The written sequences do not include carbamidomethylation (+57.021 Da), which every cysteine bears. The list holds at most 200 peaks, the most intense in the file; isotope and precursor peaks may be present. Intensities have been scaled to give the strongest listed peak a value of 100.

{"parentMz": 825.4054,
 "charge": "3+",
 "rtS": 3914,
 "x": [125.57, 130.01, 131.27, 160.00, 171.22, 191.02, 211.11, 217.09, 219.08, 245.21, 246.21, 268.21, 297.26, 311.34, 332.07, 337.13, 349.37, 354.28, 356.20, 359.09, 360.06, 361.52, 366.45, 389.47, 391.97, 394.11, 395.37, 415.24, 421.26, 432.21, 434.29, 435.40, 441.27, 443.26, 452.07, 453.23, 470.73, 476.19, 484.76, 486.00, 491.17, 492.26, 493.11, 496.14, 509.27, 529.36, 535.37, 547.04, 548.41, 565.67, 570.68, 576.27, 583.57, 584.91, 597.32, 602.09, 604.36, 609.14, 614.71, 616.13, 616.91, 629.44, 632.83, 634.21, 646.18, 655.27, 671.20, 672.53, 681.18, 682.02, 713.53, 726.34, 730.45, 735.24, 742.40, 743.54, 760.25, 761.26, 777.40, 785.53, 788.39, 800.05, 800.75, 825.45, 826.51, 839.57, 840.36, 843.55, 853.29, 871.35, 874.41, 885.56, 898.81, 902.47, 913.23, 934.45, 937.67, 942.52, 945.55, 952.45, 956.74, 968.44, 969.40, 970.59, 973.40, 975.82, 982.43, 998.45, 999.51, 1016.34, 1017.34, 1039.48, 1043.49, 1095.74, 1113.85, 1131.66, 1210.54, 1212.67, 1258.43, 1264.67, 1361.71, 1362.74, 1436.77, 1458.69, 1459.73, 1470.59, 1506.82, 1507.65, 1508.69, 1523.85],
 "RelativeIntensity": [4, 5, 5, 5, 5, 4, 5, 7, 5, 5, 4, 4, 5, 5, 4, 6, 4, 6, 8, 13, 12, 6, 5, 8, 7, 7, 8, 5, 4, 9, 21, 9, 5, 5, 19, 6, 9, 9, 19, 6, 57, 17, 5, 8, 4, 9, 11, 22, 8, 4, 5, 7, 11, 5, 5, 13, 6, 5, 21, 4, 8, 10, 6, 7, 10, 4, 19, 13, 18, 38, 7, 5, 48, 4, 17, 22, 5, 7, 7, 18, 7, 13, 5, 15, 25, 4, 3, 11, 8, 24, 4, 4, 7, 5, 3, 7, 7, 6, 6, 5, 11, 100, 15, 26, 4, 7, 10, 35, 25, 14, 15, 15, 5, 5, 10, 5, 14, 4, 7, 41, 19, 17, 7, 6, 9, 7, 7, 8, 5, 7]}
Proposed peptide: MSGTSTPGPSLPPPGAAPEAGPSAPSR (confidence 90%)
Modified residues: none
Molecular formula: C105H168N30O37S
Calculated monoisotopic mass: 2473.1907 Da
Precursor error: +1.5 ppm
Explained intensity: 33%
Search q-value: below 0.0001
Protein: Triple functional domain protein (TRIO, O75962)
Residues: 2366-2392
Observed mass: 2473.194 Da
Peak assignments: 671.20 (y7), 742.40 (y8), 871.35 (y9), 968.44 (y10), 484.76 (y10^2), 1039.48 (y11), 1264.67 (y14), 632.83 (y14^2), 1361.71 (y15), 681.18 (y15^2), 1458.69 (y16), 219.08 (b2), 1016.34 (b11), 1210.54 (b13), 1506.82 (b17), 902.47 (b20^2), 672.53 (y15-H2O^2), 998.45 (b11-H2O), 970.59 (b22-H2O^2), 359.09 (b4-H2O or y3), 969.40 (y10 isotope), 999.51 (b11-H2O isotope), 1362.74 (y15 isotope)

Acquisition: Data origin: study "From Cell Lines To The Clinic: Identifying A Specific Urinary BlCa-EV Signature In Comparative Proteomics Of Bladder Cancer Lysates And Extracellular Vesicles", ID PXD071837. Biological source: Homo sapiens. The proteins had been digested by trypsin. Instrument = Orbitrap Eclipse; fragmentation = HCD. MS2 resolution: low (0.5 m/z tolerance).